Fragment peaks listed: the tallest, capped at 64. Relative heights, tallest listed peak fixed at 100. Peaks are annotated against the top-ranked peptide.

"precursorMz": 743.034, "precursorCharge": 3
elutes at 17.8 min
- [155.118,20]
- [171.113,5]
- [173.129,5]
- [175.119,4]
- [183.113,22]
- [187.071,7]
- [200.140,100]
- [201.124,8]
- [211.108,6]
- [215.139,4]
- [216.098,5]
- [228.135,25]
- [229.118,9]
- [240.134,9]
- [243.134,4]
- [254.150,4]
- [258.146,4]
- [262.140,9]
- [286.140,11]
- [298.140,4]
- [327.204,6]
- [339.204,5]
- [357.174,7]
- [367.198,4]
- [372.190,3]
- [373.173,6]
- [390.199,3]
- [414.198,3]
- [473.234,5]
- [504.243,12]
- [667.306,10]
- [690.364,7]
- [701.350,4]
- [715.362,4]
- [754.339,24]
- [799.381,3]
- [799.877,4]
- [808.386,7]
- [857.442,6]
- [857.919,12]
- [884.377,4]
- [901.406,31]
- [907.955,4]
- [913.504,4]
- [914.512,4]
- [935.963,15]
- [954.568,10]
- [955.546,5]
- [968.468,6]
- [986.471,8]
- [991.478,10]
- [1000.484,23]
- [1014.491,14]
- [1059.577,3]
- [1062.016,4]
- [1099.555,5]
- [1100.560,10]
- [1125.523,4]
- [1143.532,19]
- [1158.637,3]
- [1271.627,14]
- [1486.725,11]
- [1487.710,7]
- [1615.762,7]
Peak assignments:
* 262.14 = y2
* 390.20 = y3
* 504.24 = y4
* 667.31 = y5
* 754.34 = y6
* 901.41 = y7
* 1014.49 = y8
* 1143.53 = y9
* 1271.63 = y10
* 1486.73 = y12
* 1615.76 = y13
* 808.39 = y13 2+
* 857.92 = y14 2+
* 935.96 = y16 2+
* 1000.48 = y17 2+
* 228.14 = b2
* 357.17 = b3
* 414.20 = b4
* 372.19 = y3-H2O
* 373.17 = y3-NH3
* 884.38 = y7-NH3
* 1125.52 = y9-H2O
* 799.38 = y13-H2O 2+
* 799.88 = y13-NH3 2+
* 991.48 = y17-H2O 2+
* 211.11 = b2-NH3
* 200.14 = a2
* 187.07 = int EG
* 201.12 = int VE-CO
* 215.14 = int IE-CO
* 216.10 = int SQ
* 229.12 = int VE
* 240.13 = int KE-H2O
* 243.13 = int IE
* 258.15 = int KE
* 286.14 = int EGV
* 473.23 = int ESQK
Putative IDs: {"NIEGVVESQKEIFSYNQDK": "almost certain, 99%"}
Calculated mass: 2226.0804 Da; Bonds covered: 15 of 18; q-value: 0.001; Residues the ladder does not order: N1-I2, S8-Q9, D18-K19

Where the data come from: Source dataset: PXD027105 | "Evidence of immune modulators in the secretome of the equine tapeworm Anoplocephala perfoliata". Experimental condition: organism: Anoplocephala perfoliata; material: excretory-secretory products (culture supernatant of adult worms); medium: supplemented DMEM; time: 5 h in vitro maintenance. Protein cleavage by trypsin. Acquired on Q Exactive HF.